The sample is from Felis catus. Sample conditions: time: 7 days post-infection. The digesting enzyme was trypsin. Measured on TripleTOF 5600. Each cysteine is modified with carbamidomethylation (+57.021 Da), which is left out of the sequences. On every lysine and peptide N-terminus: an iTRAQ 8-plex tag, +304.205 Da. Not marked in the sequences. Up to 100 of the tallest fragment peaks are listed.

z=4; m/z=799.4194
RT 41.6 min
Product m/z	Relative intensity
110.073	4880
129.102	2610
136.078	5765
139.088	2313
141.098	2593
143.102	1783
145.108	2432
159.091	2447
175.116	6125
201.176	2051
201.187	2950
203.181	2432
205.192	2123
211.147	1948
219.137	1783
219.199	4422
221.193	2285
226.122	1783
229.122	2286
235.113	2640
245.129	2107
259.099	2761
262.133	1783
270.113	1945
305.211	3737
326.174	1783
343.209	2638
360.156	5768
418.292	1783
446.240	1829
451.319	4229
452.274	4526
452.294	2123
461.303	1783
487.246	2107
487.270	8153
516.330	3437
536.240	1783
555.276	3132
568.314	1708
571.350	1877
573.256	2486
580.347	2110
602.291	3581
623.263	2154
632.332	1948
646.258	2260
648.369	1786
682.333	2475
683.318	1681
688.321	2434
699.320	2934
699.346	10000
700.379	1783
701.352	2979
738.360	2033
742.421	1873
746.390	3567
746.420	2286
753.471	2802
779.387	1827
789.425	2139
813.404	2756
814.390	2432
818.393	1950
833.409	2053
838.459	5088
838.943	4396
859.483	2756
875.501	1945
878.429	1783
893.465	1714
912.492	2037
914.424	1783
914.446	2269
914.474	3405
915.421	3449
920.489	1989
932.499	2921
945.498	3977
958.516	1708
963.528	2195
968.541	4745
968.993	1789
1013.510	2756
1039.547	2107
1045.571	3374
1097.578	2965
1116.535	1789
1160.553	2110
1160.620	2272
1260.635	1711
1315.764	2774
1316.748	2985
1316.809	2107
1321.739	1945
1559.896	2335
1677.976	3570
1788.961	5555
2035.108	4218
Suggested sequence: FFKPGMPFDLM(ox)VFVTNPDGSPAR
Est. probability: 0.98
Modifications: oxidation on M11; Calculated mass: 3193.6554 Da; Precursor mass error: -2.2 ppm; Protein: Complement C3 (C3, A0ABI8ASK7); Observed mass: 3193.648 Da; Order taken from the database: F2-K3, P4-M6, P7-D9, M11-V12, T15-N16, G19-S20, P21-A22
Marked peaks:
m/z 175.116: y1
m/z 343.209: y3
m/z 487.270: y5
m/z 602.291: y6
m/z 699.346: y7
m/z 914.424: y9
m/z 1013.510: y10
m/z 1160.553: y11
m/z 452.274: b1
m/z 516.330: b3²⁺
m/z 1316.748: b6
m/z 838.459: b9²⁺
m/z 1788.961: b10
m/z 2035.108: b12
m/z 571.350: a2
m/z 360.156: internal PFD
m/z 305.211: whole tag